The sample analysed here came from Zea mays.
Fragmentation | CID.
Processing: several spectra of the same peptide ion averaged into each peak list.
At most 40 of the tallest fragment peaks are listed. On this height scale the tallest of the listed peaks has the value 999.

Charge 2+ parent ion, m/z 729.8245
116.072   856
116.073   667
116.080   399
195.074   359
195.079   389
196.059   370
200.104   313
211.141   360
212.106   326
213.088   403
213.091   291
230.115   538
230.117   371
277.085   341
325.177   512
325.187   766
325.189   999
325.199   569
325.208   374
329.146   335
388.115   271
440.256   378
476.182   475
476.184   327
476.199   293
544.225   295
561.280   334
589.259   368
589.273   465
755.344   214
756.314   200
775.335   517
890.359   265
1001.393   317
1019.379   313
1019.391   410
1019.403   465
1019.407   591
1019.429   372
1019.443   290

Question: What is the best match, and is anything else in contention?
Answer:
  AQEM(ox)IGEDEPLNP, probability 99%

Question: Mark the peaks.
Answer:
  116.072 y1
  200.104 b2
  212.106 y2-H2O
  213.088 y2-NH3
  230.115 y2
  325.189 y3-H2O
  329.146 b3
  440.256 y4
  476.182 b4
  775.335 b7
  890.359 b8
  1001.393 b9-H2O
  1019.403 b9

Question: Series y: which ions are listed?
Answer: y1, y2 and y4.